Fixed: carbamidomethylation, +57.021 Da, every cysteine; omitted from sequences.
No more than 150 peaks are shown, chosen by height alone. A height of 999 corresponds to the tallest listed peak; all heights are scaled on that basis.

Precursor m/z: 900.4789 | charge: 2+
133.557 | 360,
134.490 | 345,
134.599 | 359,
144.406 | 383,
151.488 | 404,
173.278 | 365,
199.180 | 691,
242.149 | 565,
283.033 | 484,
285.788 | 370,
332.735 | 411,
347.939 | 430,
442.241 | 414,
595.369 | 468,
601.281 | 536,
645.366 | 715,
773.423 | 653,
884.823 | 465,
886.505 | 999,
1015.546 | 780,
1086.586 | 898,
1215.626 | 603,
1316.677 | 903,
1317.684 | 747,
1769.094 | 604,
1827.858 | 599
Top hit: LLQETEAELQTLQQR
How sure: 99%
Alternative assignments: -
Precursor mass error: +0.4 ppm
Share of listed intensity explained: 52%
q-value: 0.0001
Protein: Ribosome binding protein 1b (LOC115581698, A0A671V3Q8)
Location: 713-727
Taxon: Sparus aurata
Precursor neutral mass: 1798.943 Da
Peak labels: a2 at 199.180, int LQ at 242.149, y5 at 645.366, y6 at 773.423, y7 at 886.505, y8 at 1015.546, y9 at 1086.586, y10 at 1215.626, y11 at 1316.677, y11 isotope at 1317.684

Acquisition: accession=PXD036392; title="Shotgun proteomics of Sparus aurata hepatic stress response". The sample analysed here came from Sparus aurata. Sample details: material: liver; trial: net handling; time: 45 days. Cleaved with trypsin. Mass spectrometer used: Q Exactive.